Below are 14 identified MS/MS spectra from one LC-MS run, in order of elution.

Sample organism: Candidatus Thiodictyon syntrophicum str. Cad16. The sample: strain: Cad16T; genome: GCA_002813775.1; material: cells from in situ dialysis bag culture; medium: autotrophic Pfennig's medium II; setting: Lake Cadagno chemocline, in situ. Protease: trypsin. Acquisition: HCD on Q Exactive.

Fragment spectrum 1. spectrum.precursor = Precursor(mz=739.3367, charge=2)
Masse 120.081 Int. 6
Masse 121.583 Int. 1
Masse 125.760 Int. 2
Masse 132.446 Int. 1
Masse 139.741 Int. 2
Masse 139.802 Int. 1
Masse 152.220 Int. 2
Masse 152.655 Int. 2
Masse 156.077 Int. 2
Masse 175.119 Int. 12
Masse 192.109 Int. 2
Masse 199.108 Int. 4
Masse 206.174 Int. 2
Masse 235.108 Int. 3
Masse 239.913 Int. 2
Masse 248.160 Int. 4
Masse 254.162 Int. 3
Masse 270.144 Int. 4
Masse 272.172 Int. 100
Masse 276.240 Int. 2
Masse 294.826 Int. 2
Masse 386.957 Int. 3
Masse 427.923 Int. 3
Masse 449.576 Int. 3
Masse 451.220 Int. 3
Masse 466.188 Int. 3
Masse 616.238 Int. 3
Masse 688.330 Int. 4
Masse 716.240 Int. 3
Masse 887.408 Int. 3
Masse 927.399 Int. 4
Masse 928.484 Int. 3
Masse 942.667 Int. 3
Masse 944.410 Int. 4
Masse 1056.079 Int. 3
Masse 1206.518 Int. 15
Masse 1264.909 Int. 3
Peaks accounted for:
  175.12 y1
  272.17 y2
  887.41 y7
  1206.52 b11
  254.16 y2-H2O
  235.11 a2
  120.08 imm(F)
Proposed sequence: FDGSALYEHADPR
Reliability: 85%

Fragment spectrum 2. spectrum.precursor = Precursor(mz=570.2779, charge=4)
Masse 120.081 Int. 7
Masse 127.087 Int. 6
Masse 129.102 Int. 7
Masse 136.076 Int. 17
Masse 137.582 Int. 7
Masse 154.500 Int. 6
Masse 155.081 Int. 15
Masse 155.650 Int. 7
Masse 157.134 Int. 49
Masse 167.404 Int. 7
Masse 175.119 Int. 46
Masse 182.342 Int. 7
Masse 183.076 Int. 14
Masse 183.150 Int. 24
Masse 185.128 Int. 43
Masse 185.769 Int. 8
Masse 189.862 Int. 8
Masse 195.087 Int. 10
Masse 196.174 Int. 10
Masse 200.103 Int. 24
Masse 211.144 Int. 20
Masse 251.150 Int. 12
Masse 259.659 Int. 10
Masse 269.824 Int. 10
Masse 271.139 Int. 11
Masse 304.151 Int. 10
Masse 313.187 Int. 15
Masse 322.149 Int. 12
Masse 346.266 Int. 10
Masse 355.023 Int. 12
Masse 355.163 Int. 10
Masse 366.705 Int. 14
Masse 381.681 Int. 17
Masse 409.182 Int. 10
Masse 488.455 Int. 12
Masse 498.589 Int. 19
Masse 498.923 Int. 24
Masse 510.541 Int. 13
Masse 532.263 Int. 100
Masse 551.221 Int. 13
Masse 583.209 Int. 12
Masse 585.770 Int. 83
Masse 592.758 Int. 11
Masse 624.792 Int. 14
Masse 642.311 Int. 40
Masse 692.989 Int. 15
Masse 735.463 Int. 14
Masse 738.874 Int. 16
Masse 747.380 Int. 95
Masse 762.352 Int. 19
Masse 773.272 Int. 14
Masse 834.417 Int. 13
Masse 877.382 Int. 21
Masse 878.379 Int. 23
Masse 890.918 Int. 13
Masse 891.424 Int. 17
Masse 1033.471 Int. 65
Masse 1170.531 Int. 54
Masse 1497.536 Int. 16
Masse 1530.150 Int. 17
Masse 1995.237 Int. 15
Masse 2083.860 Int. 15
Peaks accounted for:
  175.12 y1
  532.26 y4
  762.35 y6
  381.68 y6++
  877.38 y7
  1033.47 y9
  1170.53 y10
  585.77 y10++
  642.31 y11++
  747.38 y13++
  498.59 y13+++
  185.13 b2
  313.19 b3
  322.15 y5-H2O++
  157.13 a2
  183.15 internal-PI-CO
  195.09 internal-HG
  200.10 internal-AQ
  211.14 internal-PI
  251.15 internal-LH
  271.14 internal-AQA
  409.18 internal-HGVD
  136.08 imm(Y)
  498.92 y13+++ M+1
  878.38 y7 M+1
Proposed sequence: IAQADNGDPILHGVDTEGYHR
Reliability: 99%

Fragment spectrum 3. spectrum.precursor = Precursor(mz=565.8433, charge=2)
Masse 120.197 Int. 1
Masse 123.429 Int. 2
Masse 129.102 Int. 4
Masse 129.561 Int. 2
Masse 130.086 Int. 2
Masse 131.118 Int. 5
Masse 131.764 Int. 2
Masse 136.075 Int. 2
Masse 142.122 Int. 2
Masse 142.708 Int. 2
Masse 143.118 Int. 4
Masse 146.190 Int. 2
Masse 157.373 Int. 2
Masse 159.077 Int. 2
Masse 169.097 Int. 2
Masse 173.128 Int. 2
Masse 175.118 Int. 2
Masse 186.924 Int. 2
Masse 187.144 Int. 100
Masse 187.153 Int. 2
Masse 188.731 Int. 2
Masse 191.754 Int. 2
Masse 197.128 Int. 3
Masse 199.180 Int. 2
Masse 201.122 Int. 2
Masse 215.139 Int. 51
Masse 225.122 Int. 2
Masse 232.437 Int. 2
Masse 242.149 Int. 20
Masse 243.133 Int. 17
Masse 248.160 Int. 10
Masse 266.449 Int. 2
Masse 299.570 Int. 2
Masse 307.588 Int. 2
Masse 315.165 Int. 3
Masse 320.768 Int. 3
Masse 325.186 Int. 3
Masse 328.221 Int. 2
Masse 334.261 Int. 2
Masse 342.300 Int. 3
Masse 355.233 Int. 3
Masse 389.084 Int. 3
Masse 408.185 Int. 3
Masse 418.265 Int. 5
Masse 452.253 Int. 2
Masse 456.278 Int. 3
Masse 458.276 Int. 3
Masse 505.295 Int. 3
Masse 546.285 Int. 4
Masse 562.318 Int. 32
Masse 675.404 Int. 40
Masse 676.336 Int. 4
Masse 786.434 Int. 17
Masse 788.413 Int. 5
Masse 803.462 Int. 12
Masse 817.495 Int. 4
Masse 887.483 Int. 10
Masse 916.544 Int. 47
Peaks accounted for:
  248.16 y2
  418.27 y4
  505.30 y5
  562.32 y6
  675.40 y7
  803.46 y8
  916.54 y9
  215.14 b2
  328.22 b3
  456.28 b4
  129.10 y1-H2O
  130.09 y1-NH3
  786.43 y8-NH3
  197.13 b2-H2O
  187.14 a2
  242.15 internal-LQ
  315.17 internal-LGSG
  355.23 internal-ILQ
Proposed sequence: TILQLGSGITK
Reliability: 99%

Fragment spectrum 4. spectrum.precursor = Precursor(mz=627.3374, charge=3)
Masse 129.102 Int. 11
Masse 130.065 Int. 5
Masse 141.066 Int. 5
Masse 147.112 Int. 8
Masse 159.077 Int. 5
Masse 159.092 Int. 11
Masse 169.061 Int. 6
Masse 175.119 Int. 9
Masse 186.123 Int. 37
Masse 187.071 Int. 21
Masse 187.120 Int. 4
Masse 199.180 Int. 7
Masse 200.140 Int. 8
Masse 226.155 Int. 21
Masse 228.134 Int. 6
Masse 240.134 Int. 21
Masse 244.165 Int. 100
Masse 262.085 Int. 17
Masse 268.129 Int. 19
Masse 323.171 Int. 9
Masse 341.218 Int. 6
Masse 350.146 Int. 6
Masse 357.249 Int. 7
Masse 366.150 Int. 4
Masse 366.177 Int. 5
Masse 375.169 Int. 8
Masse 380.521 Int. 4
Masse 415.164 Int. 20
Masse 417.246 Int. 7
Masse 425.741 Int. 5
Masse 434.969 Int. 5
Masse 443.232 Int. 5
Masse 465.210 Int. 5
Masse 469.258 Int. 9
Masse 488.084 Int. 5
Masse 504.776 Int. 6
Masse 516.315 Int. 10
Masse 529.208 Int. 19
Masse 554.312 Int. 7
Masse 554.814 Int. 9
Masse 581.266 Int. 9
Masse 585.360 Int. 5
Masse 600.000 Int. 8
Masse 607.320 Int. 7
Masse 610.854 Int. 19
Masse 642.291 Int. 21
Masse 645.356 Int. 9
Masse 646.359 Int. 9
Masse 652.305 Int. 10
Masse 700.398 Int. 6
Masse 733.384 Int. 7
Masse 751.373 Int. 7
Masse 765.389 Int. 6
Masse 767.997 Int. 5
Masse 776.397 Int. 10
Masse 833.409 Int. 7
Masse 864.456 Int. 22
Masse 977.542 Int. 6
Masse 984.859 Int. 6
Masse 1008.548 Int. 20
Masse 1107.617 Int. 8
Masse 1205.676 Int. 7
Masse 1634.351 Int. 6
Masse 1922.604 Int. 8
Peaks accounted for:
  147.11 y1
  244.17 y2
  357.25 y3
  585.36 y5
  425.74 y7++
  469.26 y8++
  1008.55 y9
  504.78 y9++
  1107.62 y10
  554.31 y10++
  610.85 y11++
  187.07 b2
  129.10 y1-H2O
  226.16 y2-H2O
  169.06 b2-H2O
  268.13 b3-H2O
  415.16 b4-H2O
  529.21 b5-H2O
  642.29 b6-H2O
  159.08 a2
  200.14 internal-NL-CO
  228.13 internal-NL
  262.09 internal-M[+15.9949]N
  341.22 internal-NLL
  375.17 internal-M[+15.9949]NL
  554.81 y10++ M+1
Proposed sequence: EGVM[+15.9949]NLLVASHQVEIPK
Reliability: 99%
Probably mixed in: NVETHVHDAVMEVIER, 3+, precursor 626.64. Ions: y1 175.12, y3 417.25, y4 516.32, b5 581.27, y5 645.36, y6 776.40

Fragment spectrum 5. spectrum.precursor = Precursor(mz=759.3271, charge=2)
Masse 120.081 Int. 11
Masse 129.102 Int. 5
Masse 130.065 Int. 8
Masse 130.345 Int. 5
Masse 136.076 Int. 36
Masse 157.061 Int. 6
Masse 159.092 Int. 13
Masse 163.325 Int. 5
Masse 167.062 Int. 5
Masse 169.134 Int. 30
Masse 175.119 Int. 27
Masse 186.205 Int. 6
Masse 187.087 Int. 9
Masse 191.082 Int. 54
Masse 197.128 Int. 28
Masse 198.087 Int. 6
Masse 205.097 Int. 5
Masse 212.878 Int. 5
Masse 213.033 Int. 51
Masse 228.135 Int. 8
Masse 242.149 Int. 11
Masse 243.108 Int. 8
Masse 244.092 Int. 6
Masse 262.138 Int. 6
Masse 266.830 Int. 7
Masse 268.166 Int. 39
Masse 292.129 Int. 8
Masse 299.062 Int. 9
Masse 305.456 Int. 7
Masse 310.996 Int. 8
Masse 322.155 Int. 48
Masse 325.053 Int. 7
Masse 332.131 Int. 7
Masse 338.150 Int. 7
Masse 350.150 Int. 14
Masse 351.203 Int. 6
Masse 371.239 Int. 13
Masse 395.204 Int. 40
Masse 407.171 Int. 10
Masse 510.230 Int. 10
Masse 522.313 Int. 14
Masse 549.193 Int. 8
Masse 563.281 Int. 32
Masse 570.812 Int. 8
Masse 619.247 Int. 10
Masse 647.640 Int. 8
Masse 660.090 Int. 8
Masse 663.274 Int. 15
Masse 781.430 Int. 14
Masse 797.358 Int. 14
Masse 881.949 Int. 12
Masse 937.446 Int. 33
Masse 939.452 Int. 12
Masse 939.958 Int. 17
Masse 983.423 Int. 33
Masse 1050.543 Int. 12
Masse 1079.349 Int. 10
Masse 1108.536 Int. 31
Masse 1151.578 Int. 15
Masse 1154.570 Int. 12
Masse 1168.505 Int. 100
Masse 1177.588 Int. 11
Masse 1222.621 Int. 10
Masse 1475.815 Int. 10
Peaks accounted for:
  175.12 y1
  395.20 y3
  510.23 y4
  797.36 y6
  983.42 y8
  1168.51 y10
  350.15 b2
  407.17 b3
  322.16 a2
  243.11 internal-GQG
  136.08 imm(Y)
  159.09 imm(W)
Proposed sequence: YWGQGEWTDYGR
Reliability: 99%
Probably mixed in: VPVATIGAVM[+15.9949]PGDFK, 2+, precursor 759.41. Ions: b2 197.13, y5 563.28, y9 937.45, y11 1151.58, y12 1222.62

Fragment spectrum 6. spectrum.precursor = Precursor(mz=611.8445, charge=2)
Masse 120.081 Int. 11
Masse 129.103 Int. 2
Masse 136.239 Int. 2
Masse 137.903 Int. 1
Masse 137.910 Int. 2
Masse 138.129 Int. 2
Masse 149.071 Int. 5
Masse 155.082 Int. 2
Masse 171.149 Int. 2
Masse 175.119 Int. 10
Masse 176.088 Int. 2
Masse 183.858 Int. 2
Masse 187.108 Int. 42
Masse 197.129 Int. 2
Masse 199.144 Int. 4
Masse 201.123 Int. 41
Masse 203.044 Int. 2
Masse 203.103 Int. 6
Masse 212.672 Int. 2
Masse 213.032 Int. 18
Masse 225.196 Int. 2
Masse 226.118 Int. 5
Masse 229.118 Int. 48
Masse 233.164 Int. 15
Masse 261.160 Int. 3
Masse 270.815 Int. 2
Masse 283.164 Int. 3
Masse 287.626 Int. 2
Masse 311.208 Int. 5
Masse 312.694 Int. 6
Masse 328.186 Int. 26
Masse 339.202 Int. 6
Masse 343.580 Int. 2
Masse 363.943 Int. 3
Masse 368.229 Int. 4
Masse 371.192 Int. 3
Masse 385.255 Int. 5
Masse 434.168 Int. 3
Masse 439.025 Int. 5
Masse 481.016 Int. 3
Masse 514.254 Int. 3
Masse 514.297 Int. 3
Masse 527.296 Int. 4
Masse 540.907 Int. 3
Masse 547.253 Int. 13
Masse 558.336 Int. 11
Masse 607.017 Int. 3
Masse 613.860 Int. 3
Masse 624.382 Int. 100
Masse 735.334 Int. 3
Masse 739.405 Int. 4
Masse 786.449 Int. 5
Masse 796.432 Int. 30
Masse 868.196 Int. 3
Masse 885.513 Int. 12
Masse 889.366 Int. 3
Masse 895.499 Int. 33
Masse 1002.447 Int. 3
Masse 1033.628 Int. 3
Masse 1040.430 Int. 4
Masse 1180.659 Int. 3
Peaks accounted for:
  175.12 y1
  385.26 y3
  624.38 y6
  312.69 y6++
  739.41 y7
  796.43 y8
  895.50 y9
  229.12 b2
  328.19 b3
  368.23 y3-NH3
  201.12 a2
  171.15 internal-VV-CO
  199.14 internal-VV
  371.19 internal-VVGD
Proposed sequence: DLVVGDPAAPLR
Reliability: 99%

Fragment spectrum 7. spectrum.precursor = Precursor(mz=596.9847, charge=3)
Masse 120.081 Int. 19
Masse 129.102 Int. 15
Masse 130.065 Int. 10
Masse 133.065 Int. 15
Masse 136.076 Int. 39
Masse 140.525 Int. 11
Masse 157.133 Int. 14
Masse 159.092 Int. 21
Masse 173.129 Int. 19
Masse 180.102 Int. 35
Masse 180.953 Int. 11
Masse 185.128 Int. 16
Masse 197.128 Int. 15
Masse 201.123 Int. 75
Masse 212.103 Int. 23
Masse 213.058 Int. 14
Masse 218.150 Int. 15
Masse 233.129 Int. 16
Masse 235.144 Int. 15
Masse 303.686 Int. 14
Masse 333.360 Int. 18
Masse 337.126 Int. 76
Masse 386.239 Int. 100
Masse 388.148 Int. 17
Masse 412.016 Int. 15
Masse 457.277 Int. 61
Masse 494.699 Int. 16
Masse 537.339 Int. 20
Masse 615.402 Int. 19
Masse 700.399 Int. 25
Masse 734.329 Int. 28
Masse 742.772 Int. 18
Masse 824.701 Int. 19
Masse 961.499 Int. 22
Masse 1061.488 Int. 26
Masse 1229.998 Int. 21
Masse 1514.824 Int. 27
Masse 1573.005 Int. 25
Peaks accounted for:
  218.15 y2
  386.24 y4
  457.28 y5
  537.34 b5
  700.40 b6
  129.10 y1-H2O
  201.12 y2-NH3
  136.08 imm(Y)
Proposed sequence: LPNLVYETSDSLAPAAK
Reliability: 90%

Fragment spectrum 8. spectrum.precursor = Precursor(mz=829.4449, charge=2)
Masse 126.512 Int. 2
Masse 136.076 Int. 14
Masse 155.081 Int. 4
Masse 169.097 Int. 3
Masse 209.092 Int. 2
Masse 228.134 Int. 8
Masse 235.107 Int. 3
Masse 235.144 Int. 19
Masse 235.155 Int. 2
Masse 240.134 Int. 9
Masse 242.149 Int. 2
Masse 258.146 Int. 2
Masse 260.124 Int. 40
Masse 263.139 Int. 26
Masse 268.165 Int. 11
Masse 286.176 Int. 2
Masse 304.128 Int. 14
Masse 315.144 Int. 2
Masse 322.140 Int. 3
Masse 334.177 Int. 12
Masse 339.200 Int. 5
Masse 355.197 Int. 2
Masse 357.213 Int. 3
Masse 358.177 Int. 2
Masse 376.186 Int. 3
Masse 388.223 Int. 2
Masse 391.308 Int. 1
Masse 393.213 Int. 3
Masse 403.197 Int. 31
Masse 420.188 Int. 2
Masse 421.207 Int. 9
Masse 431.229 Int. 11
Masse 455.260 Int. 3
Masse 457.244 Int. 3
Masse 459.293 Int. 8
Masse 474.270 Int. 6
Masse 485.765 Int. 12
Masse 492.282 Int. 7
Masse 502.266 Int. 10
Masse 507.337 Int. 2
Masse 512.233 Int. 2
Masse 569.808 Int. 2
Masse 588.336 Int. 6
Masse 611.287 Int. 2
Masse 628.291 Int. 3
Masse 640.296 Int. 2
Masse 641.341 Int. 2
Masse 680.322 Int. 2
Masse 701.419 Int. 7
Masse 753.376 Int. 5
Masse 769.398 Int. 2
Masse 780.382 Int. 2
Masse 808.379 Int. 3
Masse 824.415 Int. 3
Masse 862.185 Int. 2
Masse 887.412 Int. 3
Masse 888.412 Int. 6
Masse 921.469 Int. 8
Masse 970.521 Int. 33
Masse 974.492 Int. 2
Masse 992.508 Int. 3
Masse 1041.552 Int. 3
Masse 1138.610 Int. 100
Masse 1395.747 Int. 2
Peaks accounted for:
  459.29 y5
  588.34 y6
  701.42 y7
  970.52 y10
  485.77 y10++
  1041.55 y11
  1138.61 y12
  569.81 y12++
  1395.75 y15
  263.14 b2
  334.18 b3
  421.21 b4
  403.20 b4-H2O
  502.27 b5-H2O
  235.14 a2
  393.21 a4
  155.08 internal-PG
  169.10 internal-PA
  235.11 internal-YA
  240.13 internal-ASV-H2O
  242.15 internal-GAL
  258.15 internal-ASV
  268.17 internal-VPA
  304.13 internal-YAS-H2O
  322.14 internal-YAS
  355.20 internal-ASVP
  512.23 internal-PGDIE
  136.08 imm(Y)
Proposed sequence: VYASVPAPGDIEGALAK
Reliability: 99%

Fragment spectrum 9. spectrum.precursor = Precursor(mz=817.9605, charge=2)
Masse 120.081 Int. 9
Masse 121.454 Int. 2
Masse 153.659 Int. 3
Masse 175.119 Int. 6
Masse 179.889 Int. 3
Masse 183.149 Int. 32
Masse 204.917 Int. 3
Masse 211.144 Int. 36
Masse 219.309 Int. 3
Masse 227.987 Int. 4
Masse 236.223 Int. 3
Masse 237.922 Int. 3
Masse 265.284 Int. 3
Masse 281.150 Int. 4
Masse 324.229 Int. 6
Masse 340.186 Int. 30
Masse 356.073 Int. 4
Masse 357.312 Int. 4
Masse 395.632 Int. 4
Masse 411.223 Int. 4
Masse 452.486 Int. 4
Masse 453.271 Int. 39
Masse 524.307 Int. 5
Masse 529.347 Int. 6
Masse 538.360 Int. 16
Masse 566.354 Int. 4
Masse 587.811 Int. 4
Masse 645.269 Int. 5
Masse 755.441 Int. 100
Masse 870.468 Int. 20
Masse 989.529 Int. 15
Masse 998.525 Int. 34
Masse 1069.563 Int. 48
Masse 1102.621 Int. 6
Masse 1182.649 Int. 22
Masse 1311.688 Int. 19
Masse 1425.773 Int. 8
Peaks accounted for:
  175.12 y1
  529.35 y5
  755.44 y7
  870.47 y8
  998.53 y9
  1069.56 y10
  1182.65 y11
  1311.69 y12
  211.14 b2
  324.23 b3
  453.27 b4
  566.35 b5
  183.15 a2
  538.36 a5
  340.19 internal-PIE
  524.31 internal-PIELA
Proposed sequence: LPIELAQDPEVAALR
Reliability: 99%

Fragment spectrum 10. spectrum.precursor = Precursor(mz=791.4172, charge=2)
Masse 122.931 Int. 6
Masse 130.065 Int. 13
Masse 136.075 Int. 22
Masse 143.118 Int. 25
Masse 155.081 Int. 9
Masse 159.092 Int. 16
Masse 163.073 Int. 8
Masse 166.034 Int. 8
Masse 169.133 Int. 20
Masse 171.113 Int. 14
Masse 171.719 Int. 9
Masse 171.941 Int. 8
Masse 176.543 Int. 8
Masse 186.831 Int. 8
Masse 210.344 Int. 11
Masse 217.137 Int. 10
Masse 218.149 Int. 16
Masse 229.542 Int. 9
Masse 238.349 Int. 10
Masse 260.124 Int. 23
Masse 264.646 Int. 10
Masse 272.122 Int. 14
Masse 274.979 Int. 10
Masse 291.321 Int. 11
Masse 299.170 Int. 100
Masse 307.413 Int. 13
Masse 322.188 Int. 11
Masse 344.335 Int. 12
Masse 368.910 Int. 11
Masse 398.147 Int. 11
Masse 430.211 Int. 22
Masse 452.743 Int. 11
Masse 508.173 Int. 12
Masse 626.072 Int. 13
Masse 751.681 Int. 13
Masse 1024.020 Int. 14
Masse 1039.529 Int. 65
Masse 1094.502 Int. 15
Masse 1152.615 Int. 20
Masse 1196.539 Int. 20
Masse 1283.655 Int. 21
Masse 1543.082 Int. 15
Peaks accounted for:
  218.15 y2
  1039.53 y9
  1152.62 y10
  1283.66 y11
  171.11 b2
  299.17 b3
  430.21 b4
  143.12 a2
  136.08 imm(Y)
Proposed sequence: GIQMITVETLYDAK
Reliability: 90%

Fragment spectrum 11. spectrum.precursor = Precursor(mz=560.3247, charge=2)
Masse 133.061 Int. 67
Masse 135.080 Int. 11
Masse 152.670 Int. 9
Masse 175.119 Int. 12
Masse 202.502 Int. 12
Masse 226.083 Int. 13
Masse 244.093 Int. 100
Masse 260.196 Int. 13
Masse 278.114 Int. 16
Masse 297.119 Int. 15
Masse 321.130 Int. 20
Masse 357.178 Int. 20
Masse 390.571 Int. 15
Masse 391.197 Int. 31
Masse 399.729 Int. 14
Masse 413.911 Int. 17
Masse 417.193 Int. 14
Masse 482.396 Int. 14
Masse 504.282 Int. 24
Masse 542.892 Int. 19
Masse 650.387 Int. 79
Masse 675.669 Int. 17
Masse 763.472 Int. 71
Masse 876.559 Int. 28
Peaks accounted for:
  175.12 y1
  763.47 y5
  876.56 y6
  244.09 b2
  357.18 b3
  226.08 b2-H2O
Proposed sequence: QDLRYRIR
Reliability: 90%

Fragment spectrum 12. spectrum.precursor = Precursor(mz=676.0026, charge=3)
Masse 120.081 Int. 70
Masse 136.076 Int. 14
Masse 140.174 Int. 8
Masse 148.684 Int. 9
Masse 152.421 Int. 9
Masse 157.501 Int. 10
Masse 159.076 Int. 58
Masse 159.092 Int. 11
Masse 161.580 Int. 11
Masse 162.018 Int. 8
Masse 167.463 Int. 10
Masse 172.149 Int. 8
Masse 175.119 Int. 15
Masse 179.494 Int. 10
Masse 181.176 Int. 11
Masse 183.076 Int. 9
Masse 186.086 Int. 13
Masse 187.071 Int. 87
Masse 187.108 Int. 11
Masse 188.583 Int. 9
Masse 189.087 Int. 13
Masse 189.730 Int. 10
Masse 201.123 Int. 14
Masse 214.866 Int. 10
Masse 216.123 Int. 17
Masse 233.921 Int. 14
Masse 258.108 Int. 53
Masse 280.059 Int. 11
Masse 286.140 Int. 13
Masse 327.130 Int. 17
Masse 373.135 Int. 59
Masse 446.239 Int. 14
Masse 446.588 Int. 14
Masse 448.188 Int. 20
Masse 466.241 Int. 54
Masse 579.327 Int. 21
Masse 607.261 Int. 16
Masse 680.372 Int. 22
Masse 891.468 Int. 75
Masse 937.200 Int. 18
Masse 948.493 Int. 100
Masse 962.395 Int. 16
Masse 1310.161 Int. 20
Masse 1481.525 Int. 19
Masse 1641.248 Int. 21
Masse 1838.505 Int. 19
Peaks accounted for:
  175.12 y1
  466.24 y4
  579.33 y5
  680.37 y6
  891.47 y8
  446.24 y8++
  948.49 y9
  187.07 b2
  258.11 b3
  373.14 b4
  159.08 a2
  189.09 internal-ST
  201.12 internal-LS
  286.14 internal-ADV
  120.08 imm(F)
Proposed sequence: DAADVALSSTFGPNTLSGFR
Reliability: 90%

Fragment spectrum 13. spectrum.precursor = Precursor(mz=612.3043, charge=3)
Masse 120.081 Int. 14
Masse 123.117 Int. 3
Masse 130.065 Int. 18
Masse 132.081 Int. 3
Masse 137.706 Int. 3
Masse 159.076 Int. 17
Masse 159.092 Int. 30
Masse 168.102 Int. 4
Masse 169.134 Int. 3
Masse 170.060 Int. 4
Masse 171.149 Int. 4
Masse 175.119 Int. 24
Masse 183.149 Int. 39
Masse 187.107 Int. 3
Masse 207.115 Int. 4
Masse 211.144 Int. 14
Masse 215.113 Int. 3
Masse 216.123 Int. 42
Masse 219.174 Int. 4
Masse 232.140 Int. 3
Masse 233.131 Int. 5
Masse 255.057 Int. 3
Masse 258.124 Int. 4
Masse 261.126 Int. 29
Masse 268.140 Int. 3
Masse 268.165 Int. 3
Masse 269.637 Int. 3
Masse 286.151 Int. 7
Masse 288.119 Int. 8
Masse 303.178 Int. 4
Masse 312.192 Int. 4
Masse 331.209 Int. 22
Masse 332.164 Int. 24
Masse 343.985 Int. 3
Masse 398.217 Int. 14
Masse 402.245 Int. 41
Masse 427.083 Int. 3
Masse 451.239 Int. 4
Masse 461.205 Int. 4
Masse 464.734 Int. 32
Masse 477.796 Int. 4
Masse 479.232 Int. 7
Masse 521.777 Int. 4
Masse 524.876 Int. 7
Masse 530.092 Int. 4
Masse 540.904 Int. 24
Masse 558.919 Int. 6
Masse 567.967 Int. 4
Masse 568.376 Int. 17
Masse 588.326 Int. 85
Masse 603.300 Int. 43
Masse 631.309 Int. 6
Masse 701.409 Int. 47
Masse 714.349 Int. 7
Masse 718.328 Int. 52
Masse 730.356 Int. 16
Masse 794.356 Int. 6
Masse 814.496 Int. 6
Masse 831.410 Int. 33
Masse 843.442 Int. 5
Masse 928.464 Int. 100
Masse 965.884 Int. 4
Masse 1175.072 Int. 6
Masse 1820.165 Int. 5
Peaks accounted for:
  175.12 y1
  303.18 y2
  603.30 y4
  718.33 y5
  831.41 y6
  928.46 y7
  464.73 y7++
  261.13 b2
  332.16 b3
  479.23 b4
  794.36 b6
  286.15 y2-NH3
  268.17 b3-CH4SO
  730.36 b6-CH4SO
  843.44 b7-CH4SO
  233.13 a2
  451.24 a4
  183.15 internal-LP-CO
  211.14 internal-LP
  120.08 imm(F)
  159.09 imm(W)
Proposed sequence: M[+15.9949]LAFWELPLDNWQR
Reliability: 99%
Probably mixed in: TGEPLTGFDTIIWAVGR, 3+, precursor 611.66. Ions: b2 159.08, y2 232.14, b3 288.12, y3 331.21, y4 402.25, y5 588.33, y6 701.41, y7 814.50

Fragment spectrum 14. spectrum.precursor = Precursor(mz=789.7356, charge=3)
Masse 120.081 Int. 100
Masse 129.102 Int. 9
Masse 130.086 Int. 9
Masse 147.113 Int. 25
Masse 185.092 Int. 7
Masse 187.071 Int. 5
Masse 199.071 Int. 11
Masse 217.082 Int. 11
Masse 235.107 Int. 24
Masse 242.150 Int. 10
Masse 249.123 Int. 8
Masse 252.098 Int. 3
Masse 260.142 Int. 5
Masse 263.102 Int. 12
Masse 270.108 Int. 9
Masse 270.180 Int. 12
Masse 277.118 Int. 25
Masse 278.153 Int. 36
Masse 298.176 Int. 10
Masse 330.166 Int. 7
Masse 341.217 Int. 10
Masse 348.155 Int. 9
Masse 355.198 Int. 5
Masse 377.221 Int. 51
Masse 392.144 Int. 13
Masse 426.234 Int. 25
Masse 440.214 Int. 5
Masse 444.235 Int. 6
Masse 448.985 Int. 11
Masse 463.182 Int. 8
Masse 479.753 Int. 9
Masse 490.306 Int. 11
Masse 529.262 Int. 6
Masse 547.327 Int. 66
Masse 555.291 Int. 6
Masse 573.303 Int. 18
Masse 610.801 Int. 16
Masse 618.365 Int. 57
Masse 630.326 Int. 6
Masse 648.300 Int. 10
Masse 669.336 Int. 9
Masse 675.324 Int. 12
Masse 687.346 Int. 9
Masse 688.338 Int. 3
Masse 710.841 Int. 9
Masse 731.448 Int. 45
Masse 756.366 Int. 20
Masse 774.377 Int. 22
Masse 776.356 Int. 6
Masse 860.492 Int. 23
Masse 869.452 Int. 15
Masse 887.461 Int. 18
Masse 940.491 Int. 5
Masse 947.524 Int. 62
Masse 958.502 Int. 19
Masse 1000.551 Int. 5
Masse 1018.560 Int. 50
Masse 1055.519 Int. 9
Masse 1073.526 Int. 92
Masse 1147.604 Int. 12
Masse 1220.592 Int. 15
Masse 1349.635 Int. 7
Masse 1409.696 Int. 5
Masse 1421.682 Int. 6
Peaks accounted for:
  147.11 y1
  278.15 y2
  377.22 y3
  490.31 y4
  547.33 y5
  618.37 y6
  731.45 y7
  860.49 y8
  947.52 y9
  1018.56 y10
  1147.60 y11
  1409.70 y13
  185.09 b2
  298.18 b3
  355.20 b4
  426.23 b5
  573.30 b6
  630.33 b7
  687.35 b8
  774.38 b9
  887.46 b10
  958.50 b11
  1073.53 b12
  1220.59 b13
  1349.64 b14
  129.10 y1-H2O
  130.09 y1-NH3
  260.14 y2-H2O
  1000.55 y10-H2O
  555.29 b6-H2O
  669.34 b8-H2O
  756.37 b9-H2O
  940.49 b11-H2O
  1055.52 b12-H2O
  270.18 a3
  187.07 internal-AD
  199.07 internal-SE-H2O
  217.08 internal-SE
  235.11 internal-DF-CO
  242.15 internal-IGA
  249.12 internal-FE-CO
  263.10 internal-DF
  277.12 internal-FE
  330.17 internal-SEL
  341.22 internal-AGIV
  348.16 internal-FEA
  392.14 internal-DFE
  463.18 internal-ADFE
  120.08 imm(F)
Proposed sequence: SPIGAFGGSLADFEASELAGIVMK
Reliability: 90%
Competing matches: PSIGAFGGSLADFEASELAGIVMK (10%)